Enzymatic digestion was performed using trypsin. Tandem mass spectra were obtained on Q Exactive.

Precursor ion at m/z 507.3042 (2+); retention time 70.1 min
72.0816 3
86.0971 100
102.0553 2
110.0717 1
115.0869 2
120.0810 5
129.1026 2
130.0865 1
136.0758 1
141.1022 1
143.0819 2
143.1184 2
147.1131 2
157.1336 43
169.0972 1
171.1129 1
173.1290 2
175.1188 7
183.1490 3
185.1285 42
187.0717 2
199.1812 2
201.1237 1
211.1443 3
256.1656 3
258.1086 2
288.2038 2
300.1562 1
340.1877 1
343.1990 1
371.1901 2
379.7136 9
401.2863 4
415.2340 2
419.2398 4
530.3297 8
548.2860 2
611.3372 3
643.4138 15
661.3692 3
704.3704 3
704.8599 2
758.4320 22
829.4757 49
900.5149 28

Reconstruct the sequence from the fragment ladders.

Neutral precursor mass: 1012.594 Da, from m/z 507.3042 at charge 2+.

y series read C-terminus first; origin at water plus a proton (19.018):
y1 175.1188: +156.1010 = R
y2 288.2038: +113.0850 = L/I
y3 401.2863: +113.0825 = L/I
y4 530.3297: +129.0434 = E
y5 643.4138: +113.0841 = L/I
y? 829.4757: +186.0619 = a gap (could be W, or A + D, or E + G, in either order)
y? 900.5149: +71.0392 = A
Beyond the last y ion, up to the whole peptide (MH+): 113.09 = L/I

The b series is read from the N-terminus and starts from a proton (1.007):
b2 185.1285: +184.1212 = a gap (could be A + L/I, in either order)
b3 256.1656: +71.0371 = A
b4 371.1901: +115.0245 = D

Peptide: IAADLELIR | calculated mass: 1012.592 Da. The mass differences alone cannot distinguish L from I.

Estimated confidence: secure
Annotation:
- 86.10: imm L/I
- 102.06: imm E
- 115.09: int AA-CO
- 143.08: int AA
- 157.13: a2
- 175.12: y1
- 185.13: b2
- 187.07: int AD
- 256.17: b3
- 258.11: int AAD
- 288.20: y2
- 300.16: int ADL
- 343.20: a4
- 371.19: b4
- 401.29: y3
- 530.33: y4
- 643.41: y5
- 829.48: y7
- 900.51: y8